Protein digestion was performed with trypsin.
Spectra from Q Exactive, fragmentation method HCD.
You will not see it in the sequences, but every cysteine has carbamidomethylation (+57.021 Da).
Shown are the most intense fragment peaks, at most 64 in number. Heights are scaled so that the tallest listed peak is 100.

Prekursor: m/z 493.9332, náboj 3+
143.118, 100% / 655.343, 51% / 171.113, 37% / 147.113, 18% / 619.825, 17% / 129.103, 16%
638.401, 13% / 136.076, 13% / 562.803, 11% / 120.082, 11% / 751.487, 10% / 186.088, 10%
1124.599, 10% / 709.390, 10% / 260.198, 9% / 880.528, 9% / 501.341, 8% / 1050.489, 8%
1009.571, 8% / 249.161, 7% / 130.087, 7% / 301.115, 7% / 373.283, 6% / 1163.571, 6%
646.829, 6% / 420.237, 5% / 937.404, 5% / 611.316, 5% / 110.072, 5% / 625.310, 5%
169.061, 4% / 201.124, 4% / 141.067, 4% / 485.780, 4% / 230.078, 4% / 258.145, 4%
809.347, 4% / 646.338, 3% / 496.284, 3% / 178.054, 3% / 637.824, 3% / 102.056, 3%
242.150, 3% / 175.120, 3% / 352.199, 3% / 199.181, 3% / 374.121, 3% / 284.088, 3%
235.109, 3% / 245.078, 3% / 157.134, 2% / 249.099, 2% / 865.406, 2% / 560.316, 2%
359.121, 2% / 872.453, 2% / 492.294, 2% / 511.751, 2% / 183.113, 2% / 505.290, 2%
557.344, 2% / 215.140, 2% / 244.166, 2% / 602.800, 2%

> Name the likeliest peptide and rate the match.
{"AVANDEELHQLLK": "99%"}

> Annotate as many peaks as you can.
y1 (147.113), y2 (260.198), y3 (373.283), y4 (501.341), y5 (638.401), y6 (751.487), y7 (880.528), y8 (1009.571), y8(2+) (505.290), y9 (1124.599), y9(2+) (562.803), y10(2+) (619.825), y11(2+) (655.343), b2 (171.113), b3 (242.150), y1-H2O (129.103), y1-NH3 (130.087), y8-H2O(2+) (496.284), y10-NH3(2+) (611.316), y11-H2O(2+) (646.338), y11-NH3(2+) (646.829), a2 (143.118), int(AN) (186.088), int(ND) (230.078), int(DE) (245.078), int(AND) (301.115), int(NDE) (359.121), int(DEE) (374.121), int(LHQL) (492.294), imm(E) (102.056), imm(H) (110.072)

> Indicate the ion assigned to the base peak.
Peak m/z 143.118 -> a2: the first 2 residues (AV), charge 1+, minus CO.